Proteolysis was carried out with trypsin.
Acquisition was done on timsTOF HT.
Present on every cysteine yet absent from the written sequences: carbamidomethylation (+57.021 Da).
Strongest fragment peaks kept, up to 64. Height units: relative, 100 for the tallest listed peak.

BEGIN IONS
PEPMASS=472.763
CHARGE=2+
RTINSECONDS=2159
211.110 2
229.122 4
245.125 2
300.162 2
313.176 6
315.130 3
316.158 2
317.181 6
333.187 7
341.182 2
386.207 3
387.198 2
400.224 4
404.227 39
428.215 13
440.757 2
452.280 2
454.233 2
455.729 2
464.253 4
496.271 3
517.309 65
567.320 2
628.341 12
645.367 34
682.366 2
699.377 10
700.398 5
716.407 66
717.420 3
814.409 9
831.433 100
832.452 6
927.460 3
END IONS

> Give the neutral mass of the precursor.
Applying (m/z − 1.00728) × 2 yields 943.511 Da.

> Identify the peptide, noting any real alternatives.
IDAQLAASR
Reliability: 99%

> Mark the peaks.
b2-H2O 211.110 | b2 229.122 | y2-NH3 245.125 | internal-DAQ 315.130 | y3-NH3 316.158 | y3 333.187 | y4-NH3 387.198 | y4 404.227 | b4 428.215 | p-NH3++ 464.253 | y5 517.309 | y6-NH3 628.341 | y6 645.367 | y7-NH3 699.377 | y7 716.407 | y8-NH3 814.409 | y8 831.433

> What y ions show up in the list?
y3, y4, y5, y6, y7 and y8.

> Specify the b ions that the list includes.
b2 and b4.

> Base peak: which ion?
What appears at m/z 831.433 is y8, namely the last 8 residues (DAQLAASR), charge 1+.

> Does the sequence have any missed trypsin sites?
None were missed.